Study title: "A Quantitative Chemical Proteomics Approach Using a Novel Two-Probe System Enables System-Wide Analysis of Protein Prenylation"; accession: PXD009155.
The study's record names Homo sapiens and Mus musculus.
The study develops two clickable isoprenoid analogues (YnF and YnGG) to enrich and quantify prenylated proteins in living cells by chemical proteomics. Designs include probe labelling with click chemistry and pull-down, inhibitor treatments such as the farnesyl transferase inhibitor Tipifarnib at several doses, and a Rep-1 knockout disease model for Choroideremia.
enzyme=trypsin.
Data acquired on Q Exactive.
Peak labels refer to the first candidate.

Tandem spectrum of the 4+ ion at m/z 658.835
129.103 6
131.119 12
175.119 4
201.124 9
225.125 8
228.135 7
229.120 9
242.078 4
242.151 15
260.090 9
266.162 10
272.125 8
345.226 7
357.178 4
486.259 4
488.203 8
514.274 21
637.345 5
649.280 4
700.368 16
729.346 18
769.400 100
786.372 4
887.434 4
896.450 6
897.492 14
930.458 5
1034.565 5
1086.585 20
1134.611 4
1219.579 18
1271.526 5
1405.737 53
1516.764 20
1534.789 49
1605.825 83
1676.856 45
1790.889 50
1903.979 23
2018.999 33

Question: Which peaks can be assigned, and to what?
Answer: 175.119 -> y1, 201.124 -> int SL, 225.125 -> b2-NH3, 228.135 -> int LN, 229.120 -> int LD, 242.078 -> int DGS-H2O, 242.151 -> b2, 260.090 -> int DGS, 266.162 -> int HK, 272.125 -> int AAE, 357.178 -> b3, 514.274 -> y5, 729.346 -> b7, 769.400 -> y8, 887.434 -> y18-NH3++, 897.492 -> y9, 1034.565 -> y10, 1405.737 -> y14, 1516.764 -> y15-H2O, 1534.789 -> y15, 1605.825 -> y16, 1676.856 -> y17, 1790.889 -> y18, 1903.979 -> y19, 2018.999 -> y20

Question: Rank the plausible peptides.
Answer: {"IQDGSLDLNAAESGVQHKPSAPQGGR": "confident"}

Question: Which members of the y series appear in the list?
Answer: y1, y5, y8, y9, y10, y14, y15, y16, y17, y18, y19 and y20.

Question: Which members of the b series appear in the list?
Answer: b2, b3 and b7.

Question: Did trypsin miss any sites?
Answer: The peptide contains none.